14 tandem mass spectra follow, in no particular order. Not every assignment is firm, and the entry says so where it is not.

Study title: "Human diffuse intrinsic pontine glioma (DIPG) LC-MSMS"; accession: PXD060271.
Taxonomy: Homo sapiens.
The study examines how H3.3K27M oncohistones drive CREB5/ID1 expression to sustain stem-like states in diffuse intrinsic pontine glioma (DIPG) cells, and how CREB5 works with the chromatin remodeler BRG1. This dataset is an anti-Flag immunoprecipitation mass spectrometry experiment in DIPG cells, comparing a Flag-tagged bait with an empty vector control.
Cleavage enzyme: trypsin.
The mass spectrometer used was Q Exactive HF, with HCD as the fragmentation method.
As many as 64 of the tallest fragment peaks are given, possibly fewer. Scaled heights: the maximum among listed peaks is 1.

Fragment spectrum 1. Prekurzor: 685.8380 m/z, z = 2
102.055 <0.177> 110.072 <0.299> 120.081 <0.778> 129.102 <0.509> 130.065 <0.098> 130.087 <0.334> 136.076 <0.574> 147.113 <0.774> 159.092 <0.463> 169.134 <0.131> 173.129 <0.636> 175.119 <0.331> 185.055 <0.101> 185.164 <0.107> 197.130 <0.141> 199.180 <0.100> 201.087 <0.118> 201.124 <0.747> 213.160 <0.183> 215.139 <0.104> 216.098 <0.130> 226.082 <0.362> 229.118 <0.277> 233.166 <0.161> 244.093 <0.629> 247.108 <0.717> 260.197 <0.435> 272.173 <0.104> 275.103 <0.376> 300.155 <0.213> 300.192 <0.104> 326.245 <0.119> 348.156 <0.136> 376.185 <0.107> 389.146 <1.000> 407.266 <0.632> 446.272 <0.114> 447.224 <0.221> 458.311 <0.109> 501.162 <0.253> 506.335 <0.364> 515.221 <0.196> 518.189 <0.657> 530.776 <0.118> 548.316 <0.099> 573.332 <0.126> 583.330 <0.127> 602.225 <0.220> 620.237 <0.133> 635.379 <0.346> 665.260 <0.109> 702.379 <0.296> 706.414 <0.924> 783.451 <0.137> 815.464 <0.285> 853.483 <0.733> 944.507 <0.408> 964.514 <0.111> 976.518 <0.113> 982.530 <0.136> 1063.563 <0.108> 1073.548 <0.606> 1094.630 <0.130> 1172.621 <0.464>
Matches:
* (pyro)-EYNEFAEVFLK	75%
Precursor neutral mass: 1369.661 Da
Peak assignments:
389.146,b3+
706.414,y6+
120.081,immonium F
147.113,y1+
201.124,int. EV-CO
853.483,y7+
247.108,a2+
518.189,b4+
407.266,y3+
244.093,int. NE
136.076,immonium Y
129.102,y1-H2O+
260.197,y2+
275.103,b2+
506.335,y4+
226.082,int. NE-H2O
635.379,y5+
130.087,y1-NH3+
229.118,int. EV
501.162,b4-NH3+
447.224,int. FAEV
300.155,int. AEV
102.055,immonium E
982.530,y8+
348.156,int. EFA
216.098,int. NE-CO
201.087,int. AE
964.514,y8-H2O+
665.260,b5+
376.185,int. EVF

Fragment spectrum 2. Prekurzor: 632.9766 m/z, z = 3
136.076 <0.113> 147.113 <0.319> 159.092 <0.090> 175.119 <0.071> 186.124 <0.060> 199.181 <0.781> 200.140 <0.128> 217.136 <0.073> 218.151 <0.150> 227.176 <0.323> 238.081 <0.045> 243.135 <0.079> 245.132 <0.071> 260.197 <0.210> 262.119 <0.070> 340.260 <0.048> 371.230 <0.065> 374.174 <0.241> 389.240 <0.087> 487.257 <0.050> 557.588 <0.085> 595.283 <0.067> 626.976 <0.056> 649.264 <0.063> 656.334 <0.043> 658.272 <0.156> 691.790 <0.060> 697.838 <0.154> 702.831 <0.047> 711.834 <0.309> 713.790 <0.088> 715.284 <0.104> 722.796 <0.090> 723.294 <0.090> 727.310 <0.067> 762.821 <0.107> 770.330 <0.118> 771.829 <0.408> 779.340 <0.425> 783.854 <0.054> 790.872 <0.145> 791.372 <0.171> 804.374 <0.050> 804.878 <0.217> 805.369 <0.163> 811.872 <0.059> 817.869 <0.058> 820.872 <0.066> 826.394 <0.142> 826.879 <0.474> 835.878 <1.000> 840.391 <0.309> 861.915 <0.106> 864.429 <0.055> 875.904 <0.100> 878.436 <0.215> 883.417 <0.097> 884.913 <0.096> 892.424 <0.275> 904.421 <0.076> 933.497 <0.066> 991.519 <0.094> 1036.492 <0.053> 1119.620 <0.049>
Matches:
* LIILEHYSQASEWAAK + a calcium ion in place of two protons (+37.947 Da) (site open)	90%
Protein match: Glucosamine-6-phosphate deaminase 1 (GNPDA1, P46926) | Location: 3-18 | Protein's organism: Homo sapiens | Precursor neutral mass: 1895.908 Da
Peak assignments:
835.878,y14++
199.181,a2+
826.879,y14-H2O++
779.340,y13++
227.176,b2+
147.113,y1+
711.834,b12++
840.391,b14++
892.424,y15++
804.878,b13++
218.151,y2+
200.140,y2-H2O+
770.330,y13-H2O++
136.076,immonium Y
875.904,b15++
883.417,y15-H2O++
723.294,y12++ 13C
159.092,immonium W
722.796,y12++
713.790,y12-H2O++
557.588,y14+++
595.283,b10-NH3++
626.976,parent-H2O+++
340.260,b3+
702.831,b12-H2O++

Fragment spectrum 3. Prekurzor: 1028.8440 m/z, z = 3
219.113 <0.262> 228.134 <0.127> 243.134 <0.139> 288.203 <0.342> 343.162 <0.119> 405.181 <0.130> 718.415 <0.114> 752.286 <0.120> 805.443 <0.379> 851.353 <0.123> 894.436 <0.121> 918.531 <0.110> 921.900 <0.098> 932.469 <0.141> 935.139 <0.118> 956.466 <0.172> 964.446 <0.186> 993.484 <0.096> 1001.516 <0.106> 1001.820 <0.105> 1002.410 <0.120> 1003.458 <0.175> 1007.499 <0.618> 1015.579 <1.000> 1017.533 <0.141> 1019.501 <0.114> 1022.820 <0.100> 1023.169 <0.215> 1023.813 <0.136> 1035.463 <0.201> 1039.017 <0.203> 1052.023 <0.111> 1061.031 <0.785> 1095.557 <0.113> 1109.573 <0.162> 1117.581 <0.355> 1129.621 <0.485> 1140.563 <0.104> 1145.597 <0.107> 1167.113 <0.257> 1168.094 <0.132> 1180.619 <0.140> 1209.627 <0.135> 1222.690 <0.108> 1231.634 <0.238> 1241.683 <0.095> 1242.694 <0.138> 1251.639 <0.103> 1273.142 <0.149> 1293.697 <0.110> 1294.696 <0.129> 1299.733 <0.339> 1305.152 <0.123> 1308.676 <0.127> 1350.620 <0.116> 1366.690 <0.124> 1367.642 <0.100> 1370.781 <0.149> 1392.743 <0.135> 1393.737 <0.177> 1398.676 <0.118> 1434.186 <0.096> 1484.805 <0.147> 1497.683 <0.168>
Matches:
* AFADAM(ox)EVIPSTLAENAGLNPISTVTELR with a potassium ion in place of a proton (+37.956 Da); the site is not settled	90%
Protein match: T-complex protein 1 subunit delta (CCT4, P50991) | Location: 453-481 | Protein's organism: Homo sapiens | Precursor neutral mass: 3083.510 Da
Peak assignments:
1015.579,y9+
1061.031,y20++
1007.499,parent-CH4SO+++
1129.621,y10+
805.443,y7+
1117.581,y21++
288.203,y2+
1299.733,y12+
219.113,b2+
1167.113,y22++
1231.634,y23++
1023.169,parent-NH3+++
964.446,b9+
1273.142,y24-CH4SO++
1370.781,y13+
1484.805,y14+
243.134,int. EL
1242.694,y11+
405.181,b4+
228.134,int. LN
851.353,b8+
1305.152,y24++
752.286,b7+
718.415,y6+
1052.023,y20-H2O++
918.531,y8+
1022.820,parent-H2O+++

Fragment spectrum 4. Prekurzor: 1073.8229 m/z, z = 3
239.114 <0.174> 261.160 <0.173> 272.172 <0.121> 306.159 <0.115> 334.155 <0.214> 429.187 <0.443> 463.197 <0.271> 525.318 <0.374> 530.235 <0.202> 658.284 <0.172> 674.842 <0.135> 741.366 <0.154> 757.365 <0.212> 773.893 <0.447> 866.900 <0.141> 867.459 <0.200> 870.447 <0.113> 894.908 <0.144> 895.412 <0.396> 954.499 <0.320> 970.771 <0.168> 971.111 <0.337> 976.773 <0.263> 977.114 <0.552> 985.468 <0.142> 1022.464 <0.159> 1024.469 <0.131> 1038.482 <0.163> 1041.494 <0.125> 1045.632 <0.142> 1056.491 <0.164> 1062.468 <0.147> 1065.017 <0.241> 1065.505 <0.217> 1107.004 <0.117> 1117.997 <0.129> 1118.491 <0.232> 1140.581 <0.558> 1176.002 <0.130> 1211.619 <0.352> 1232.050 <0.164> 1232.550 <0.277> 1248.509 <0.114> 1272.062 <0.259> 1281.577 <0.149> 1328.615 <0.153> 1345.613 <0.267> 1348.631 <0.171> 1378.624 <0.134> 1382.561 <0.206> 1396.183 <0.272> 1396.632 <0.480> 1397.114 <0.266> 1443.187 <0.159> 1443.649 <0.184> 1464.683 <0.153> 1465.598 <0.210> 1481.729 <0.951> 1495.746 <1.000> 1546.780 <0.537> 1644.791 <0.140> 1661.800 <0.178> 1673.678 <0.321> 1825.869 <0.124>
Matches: none found
Precursor neutral mass: 3218.447 Da

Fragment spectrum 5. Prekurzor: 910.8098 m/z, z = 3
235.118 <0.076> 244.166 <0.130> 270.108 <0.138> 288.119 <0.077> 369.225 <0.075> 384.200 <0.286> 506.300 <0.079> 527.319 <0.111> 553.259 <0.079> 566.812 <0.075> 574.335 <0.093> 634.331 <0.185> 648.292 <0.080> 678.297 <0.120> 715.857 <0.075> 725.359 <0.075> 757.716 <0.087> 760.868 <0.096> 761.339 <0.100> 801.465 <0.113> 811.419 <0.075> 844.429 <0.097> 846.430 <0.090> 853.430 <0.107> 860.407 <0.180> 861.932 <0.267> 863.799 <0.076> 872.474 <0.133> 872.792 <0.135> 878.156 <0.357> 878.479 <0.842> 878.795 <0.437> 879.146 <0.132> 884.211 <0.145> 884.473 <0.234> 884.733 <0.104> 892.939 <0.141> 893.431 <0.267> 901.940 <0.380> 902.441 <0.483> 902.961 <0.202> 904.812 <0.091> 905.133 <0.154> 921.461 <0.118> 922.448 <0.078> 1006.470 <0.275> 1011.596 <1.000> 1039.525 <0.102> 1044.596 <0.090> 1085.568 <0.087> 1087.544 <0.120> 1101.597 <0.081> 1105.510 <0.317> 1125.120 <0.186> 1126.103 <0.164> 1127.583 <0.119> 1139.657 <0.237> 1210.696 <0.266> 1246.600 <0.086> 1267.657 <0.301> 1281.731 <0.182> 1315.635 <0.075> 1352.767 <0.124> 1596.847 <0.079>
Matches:
* RGTS(ph)PVTQVKDEAAAQPLNLSSRPK	90%
* RGT(ph)SPVTQVKDEAAAQPLNLSSRPK	5%
The fragments leave the site open.
Chemical formula: C112H193N36O41P | Mass error: +7.8 ppm | Cleavages seen: 12 of 24 | Protein match: Transcription factor SOX-6 (SOX6, P35712) | Location: 408-432 | Protein's organism: Homo sapiens | Precursor neutral mass: 2729.408 Da
Peak assignments for the first candidate:
1011.596,y9+
878.156,parent-H3PO4+++
384.200,b4-H3PO4+
1006.470,b9+
1210.696,y11+
1139.657,y10+
1125.120,y21++
1281.731,y12+
860.407,b16++
905.133,parent-NH3+++
244.166,y2+
1352.767,y13+
678.297,b6+
801.465,y7+
761.339,b7-H2O+
760.868,b14++
574.335,y5+
904.812,parent-H2O+++
506.300,y9++
1596.847,y15+
811.419,b16-H3PO4++

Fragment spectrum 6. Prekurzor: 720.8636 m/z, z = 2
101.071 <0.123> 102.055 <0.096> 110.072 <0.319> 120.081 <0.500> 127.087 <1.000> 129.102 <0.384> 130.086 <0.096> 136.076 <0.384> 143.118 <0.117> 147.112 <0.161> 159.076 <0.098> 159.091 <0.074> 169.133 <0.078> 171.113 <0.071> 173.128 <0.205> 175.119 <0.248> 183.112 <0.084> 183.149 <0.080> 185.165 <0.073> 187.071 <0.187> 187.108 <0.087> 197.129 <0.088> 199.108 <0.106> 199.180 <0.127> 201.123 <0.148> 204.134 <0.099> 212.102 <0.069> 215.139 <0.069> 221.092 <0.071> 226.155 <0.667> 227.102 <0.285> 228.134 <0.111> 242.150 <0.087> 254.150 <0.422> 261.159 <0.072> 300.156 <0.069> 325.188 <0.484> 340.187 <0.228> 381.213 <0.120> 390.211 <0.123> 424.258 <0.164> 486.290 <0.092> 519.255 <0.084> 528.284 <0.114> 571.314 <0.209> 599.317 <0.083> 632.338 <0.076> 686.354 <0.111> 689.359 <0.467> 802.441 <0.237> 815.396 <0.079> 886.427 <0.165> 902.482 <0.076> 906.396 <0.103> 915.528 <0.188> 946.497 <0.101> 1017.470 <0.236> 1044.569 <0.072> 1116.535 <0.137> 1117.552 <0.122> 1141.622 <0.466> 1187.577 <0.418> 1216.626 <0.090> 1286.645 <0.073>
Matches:
* (cam)-PVAVMAESAFSFK	85%
Chemical formula: C66H101N15O19S | Mass error: +0.5 ppm | Cleavages seen: 11 of 12 | Protein match: COP9 signalosome complex subunit 8 (COPS8, Q99627) | Location: 2-14 | Protein's organism: Homo sapiens | Precursor neutral mass: 1439.713 Da
Peak assignments:
127.087,a1+
226.155,a2+
120.081,immonium F
325.188,b3+
254.150,b2+
1187.577,y11+
129.102,y1-H2O+
1017.470,y9+
886.427,y8+
424.258,b4+
147.112,y1+
1116.535,y10+
381.213,y3+
143.118,int. VA-CO
528.284,y4+
686.354,y6+
159.076,int. SA
130.086,y1-NH3+
102.055,immonium E
599.317,y5+
815.396,y7+
1286.645,y12+
171.113,int. VA

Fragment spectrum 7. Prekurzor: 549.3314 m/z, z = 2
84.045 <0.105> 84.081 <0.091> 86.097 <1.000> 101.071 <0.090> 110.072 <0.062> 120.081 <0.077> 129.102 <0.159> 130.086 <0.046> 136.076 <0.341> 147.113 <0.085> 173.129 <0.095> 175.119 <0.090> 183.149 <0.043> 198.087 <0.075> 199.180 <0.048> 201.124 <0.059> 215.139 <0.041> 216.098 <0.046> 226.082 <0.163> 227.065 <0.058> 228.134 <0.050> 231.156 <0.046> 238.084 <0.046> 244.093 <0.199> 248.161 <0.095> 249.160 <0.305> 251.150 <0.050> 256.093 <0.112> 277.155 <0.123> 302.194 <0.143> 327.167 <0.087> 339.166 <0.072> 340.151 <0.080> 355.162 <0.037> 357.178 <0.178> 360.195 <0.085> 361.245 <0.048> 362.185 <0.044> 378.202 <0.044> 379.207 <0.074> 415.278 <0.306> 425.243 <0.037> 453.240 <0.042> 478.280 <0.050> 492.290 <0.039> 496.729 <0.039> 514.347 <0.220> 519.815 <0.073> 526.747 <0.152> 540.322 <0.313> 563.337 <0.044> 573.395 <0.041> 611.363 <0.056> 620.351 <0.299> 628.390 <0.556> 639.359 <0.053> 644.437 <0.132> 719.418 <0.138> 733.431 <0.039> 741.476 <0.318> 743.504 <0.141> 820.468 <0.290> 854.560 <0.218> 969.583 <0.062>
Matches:
* S(-h2o)EGVVAVLLTK	40%
* SE(-h2o)GVVAVLLTK	35%
The fragments leave the site open.
Precursor neutral mass: 1096.648 Da
Peak assignments for the first candidate:
86.097,immonium L/I
540.322,parent-H2O++
129.102,y1-H2O+
743.504,y7+
644.437,y6+
256.093,b3+
84.045,immonium E-H2O
248.161,y2+
84.081,immonium K-NH3
327.167,a4+
147.113,y1+
361.245,y3+
130.086,y1-NH3+
238.084,b3-H2O+
573.395,y5+
355.162,b4+

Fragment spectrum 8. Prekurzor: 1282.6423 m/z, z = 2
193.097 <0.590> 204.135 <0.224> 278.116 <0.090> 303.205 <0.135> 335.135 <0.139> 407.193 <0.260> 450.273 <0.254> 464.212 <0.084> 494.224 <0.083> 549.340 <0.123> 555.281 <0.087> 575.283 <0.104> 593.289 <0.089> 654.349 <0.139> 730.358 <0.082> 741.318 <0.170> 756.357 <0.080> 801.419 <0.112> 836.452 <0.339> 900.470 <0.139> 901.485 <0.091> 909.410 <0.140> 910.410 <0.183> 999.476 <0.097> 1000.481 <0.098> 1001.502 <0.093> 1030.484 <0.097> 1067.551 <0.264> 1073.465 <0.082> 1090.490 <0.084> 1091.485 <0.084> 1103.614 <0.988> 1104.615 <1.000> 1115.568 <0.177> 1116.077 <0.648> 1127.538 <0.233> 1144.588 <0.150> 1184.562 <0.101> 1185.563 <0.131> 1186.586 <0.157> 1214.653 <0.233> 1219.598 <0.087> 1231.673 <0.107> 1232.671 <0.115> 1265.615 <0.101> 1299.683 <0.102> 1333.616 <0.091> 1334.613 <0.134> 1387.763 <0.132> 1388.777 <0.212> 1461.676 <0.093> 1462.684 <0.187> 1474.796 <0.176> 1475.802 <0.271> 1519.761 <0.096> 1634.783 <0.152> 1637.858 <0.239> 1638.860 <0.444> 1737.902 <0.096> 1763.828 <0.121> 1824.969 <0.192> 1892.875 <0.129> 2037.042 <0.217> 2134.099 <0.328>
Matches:
* (cam)-YGGPPPDSVYSGVQPGIGTEVFVGK	65%
Precursor neutral mass: 2563.270 Da
Peak assignments:
1104.615,y11+ 13C
1103.614,y11+
193.097,a1+
1638.860,y16+ 13C
836.452,y8+
1475.802,y15+ 13C
407.193,int. PPPD
450.273,y4+
1637.858,y16+
1214.653,y12-NH3+
204.135,y2+
1388.777,y14+ 13C
1115.568,y22++
1474.796,y15+
741.318,b7+
909.410,b9-H2O+
335.135,b3+
303.205,y3+
1334.613,b13+ 13C
1387.763,y14+
549.340,y5+
1232.671,y12+ 13C
1231.673,y12+
1461.676,b14+
1333.616,b13+
278.116,b2+
555.281,int. PGIGTE
1090.490,b10+
1091.485,b10+ 13C
494.224,int. PPPDS

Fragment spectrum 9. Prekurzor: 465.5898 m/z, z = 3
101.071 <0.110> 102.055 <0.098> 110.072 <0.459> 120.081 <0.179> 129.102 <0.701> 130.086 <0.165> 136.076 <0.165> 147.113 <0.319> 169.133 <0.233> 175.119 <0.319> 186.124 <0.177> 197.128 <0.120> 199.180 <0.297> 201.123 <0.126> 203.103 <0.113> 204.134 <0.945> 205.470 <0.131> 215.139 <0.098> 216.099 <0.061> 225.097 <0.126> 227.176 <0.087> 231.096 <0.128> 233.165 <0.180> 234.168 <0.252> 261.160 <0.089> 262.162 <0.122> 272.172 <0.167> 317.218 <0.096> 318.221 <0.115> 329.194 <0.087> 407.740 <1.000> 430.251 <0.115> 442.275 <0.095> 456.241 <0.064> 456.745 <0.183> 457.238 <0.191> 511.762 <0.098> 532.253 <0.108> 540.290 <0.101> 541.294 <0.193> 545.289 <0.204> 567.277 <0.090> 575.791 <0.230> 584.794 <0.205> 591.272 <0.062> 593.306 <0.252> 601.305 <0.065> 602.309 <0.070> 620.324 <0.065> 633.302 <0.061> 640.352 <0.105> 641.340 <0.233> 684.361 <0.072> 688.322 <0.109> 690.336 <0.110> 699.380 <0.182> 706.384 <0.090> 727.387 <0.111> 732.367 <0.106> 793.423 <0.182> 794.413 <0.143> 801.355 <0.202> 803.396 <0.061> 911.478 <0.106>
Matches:
* LLEQYKEESKK	85%
Chemical formula: C62H103N15O21 | Mass error: +1.6 ppm | Cleavages seen: 5 of 10 | Precursor neutral mass: 1393.748 Da
Peak assignments:
129.102,y1-H2O+
147.113,y1+
199.180,a2+
641.340,y10++
575.791,y9-H2O++
584.794,y9++
136.076,immonium Y
130.086,y1-NH3+
101.071,immonium Q
911.478,y7+
102.055,immonium E
511.762,y8-NH3++
227.176,b2+
602.309,y5-H2O+
620.324,y5+
456.241,y7++

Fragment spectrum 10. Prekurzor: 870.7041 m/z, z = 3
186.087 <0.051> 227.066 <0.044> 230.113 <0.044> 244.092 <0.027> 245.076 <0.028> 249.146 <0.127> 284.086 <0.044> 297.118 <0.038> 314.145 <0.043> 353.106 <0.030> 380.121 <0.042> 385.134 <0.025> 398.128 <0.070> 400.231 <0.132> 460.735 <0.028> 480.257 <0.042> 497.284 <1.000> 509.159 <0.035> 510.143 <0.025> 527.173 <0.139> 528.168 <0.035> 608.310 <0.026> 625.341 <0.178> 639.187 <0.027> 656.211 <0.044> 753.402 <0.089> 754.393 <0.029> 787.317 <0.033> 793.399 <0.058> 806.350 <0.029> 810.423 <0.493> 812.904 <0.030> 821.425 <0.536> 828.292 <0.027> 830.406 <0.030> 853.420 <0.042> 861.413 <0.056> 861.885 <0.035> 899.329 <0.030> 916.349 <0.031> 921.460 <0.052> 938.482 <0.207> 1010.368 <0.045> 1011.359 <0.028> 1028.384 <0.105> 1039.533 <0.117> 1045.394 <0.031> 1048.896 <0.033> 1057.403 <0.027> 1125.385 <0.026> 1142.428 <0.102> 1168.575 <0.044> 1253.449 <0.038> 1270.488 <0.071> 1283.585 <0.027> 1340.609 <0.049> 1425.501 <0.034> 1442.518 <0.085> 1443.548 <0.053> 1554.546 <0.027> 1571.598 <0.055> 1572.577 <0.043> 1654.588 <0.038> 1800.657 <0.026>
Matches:
* (pyro)-EDGNEEDKENQGDETQGQQPPQR	65%
Precursor neutral mass: 2609.090 Da
Peak assignments:
497.284,y4+
810.423,y7+
938.482,y8+
625.341,y5+
527.173,b5+
400.231,y3+
249.146,y4++
1039.533,y9+
1028.384,b9+
1142.428,b10+
753.402,y6+
1442.518,b13+
1270.488,b11+
398.128,b4+
793.399,y7-NH3+
1571.598,b14+
921.460,y8-NH3+
186.087,int. QG
1340.609,y12+
1010.368,b9-H2O+
227.066,b2+
284.086,b3+
1168.575,y10+
656.211,b6+
230.113,int. TQ
314.145,int. QGQ
480.257,y4-NH3+
380.121,b4-H2O+
1654.588,b15-H2O+
1253.449,b11-NH3+
509.159,b5-H2O+
1425.501,b13-NH3+
1048.896,b19-NH3++
899.329,b8+
245.076,int. ED
1011.359,b9-NH3+
1554.546,b14-NH3+
1057.403,b19++
639.187,b6-NH3+
1283.585,y11+
244.092,int. NE
828.292,b15-NH3++
1125.385,b10-NH3+
608.310,y5-NH3+
1800.657,b16+
510.143,b5-NH3+

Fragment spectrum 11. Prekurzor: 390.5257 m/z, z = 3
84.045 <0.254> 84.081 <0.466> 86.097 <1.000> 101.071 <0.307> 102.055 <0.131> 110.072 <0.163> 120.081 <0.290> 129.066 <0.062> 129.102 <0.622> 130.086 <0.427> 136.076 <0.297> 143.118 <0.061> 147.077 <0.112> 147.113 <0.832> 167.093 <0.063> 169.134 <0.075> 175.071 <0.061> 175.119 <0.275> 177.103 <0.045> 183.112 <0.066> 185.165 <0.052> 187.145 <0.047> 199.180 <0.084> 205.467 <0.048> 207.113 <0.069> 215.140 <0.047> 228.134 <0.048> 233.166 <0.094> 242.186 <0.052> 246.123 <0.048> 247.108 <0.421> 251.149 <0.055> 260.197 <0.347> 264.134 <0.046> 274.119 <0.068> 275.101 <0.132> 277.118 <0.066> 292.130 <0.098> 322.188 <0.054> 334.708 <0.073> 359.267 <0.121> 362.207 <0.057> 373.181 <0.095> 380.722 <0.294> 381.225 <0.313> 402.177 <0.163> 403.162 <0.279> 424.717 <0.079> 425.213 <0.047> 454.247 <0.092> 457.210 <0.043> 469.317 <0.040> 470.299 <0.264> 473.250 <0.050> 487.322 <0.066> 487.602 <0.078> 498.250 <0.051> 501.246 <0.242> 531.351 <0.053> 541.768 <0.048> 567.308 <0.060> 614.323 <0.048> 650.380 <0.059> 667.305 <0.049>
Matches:
* SSFSH(cam)YSGLK	70%
Precursor neutral mass: 1168.555 Da
Peak assignments:
86.097,immonium L/I
147.113,y1+
129.102,y1-H2O+
84.081,immonium K-NH3
130.086,y1-NH3+
260.197,y2+
136.076,immonium Y
120.081,immonium F
110.072,immonium H
147.077,a2+
424.717,y7++
175.071,b2+
567.308,y5+
242.186,y2-H2O+
498.250,y8++
541.768,y9++

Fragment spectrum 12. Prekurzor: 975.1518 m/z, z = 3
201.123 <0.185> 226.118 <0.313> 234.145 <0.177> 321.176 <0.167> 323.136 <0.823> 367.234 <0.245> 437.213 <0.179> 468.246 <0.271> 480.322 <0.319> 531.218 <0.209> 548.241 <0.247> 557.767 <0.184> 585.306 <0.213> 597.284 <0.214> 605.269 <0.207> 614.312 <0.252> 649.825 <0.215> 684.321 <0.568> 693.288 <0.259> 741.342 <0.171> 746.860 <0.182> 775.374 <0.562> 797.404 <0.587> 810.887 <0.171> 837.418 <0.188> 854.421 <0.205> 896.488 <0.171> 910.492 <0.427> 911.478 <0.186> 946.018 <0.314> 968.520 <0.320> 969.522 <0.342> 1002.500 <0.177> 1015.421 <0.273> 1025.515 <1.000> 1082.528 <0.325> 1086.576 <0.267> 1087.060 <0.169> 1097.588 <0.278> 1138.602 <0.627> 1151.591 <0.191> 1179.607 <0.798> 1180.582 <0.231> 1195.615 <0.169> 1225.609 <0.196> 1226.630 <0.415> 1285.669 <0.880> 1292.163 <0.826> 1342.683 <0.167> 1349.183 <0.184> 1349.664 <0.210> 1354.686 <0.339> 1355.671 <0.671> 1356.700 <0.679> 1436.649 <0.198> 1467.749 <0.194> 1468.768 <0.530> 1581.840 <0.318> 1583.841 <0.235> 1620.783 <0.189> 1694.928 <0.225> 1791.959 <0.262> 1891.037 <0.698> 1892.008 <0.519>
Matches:
* EPNPQGESH(cam)PPLNLAFLDILSEFSSK	70%
Precursor neutral mass: 2922.434 Da
Peak assignments:
1025.515,y9+
1285.669,y11+
1292.163,y23++
323.136,b3-H2O+
1179.607,y21++
1891.037,y17+
1356.700,y12+
1138.602,y10+
797.404,y7+
684.321,y6+
775.374,b14-H2O++
910.492,y8+
946.018,y17++
226.118,int. PQ
1015.421,b9-H2O+
468.246,y4+
1086.576,y19++
548.241,b5-H2O+
1583.841,y14+
597.284,y5+
605.269,b6-H2O+
1436.649,b13-H2O+
1620.783,b15-H2O+
201.123,int. LS
1349.183,y24++
437.213,int. PNPQ
234.145,y2+
810.887,b15-H2O++
321.176,y3+

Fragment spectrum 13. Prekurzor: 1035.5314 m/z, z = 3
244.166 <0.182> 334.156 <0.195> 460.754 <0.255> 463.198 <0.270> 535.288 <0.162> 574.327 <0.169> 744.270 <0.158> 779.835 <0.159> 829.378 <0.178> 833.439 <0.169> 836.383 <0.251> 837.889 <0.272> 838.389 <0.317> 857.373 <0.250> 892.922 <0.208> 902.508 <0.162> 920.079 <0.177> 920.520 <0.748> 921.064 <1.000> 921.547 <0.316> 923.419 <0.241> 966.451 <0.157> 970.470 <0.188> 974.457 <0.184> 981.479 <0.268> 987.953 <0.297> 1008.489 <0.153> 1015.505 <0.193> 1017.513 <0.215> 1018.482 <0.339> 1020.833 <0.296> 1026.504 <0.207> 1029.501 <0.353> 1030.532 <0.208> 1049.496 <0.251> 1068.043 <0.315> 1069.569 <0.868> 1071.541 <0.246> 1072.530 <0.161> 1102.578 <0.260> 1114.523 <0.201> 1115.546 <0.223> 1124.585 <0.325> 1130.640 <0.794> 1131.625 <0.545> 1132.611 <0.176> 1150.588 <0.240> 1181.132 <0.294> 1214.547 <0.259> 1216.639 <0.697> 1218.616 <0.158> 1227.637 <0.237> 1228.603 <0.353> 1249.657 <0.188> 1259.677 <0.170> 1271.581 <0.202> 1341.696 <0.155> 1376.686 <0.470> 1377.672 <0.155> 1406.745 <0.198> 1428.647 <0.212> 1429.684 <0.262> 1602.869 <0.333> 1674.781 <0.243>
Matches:
* IATWLFYM(ox)SDVSAGGATVFPEVGASVWPK with an M+2 precursor	35%
* IATW(ox)LFYMSDVSAGGATVFPEVGASVWPK with an M+2 precursor	5%
The fragments leave the site open.
Precursor neutral mass: 3103.572 Da (M+2 peak)
Peak assignments for the first candidate:
1069.569,y10+
1216.639,y11+
244.166,y2+
535.288,y10++

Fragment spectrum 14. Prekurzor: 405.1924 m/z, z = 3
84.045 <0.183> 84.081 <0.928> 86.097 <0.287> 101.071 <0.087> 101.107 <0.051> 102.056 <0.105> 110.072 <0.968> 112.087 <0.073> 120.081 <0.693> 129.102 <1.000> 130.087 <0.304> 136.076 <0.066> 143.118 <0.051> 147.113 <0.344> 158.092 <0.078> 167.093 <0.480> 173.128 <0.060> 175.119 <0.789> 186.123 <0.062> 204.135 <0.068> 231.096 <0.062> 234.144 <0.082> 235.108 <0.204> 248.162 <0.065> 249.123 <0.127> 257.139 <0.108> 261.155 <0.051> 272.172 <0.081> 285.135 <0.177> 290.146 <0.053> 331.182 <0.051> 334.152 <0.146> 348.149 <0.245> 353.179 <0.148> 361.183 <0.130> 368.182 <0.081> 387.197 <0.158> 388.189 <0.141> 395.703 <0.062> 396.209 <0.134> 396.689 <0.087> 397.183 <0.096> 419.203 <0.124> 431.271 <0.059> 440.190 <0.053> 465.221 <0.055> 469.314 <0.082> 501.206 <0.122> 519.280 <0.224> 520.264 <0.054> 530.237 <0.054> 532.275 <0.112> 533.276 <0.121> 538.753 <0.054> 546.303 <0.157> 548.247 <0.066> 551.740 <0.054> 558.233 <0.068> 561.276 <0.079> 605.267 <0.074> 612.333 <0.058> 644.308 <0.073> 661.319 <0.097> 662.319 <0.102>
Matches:
* HFSEH(cam)PSTSK	55%
* HFSE(cam)HPSTSK	20%
The fragments leave the site open.
Precursor neutral mass: 1212.555 Da
Peak assignments for the first candidate:
129.102,y1-H2O+
110.072,immonium H
84.081,immonium K-NH3
120.081,immonium F
147.113,y1+
130.087,y1-NH3+
348.149,b5++
519.280,y5+
84.045,immonium E-H2O
285.135,b2+
501.206,b4+
257.139,a2+
102.056,immonium E
234.144,y2+
558.233,int. FSEH(cam)
465.221,y8++
530.237,y9-NH3++
538.753,y9++
440.190,b7++
101.107,immonium K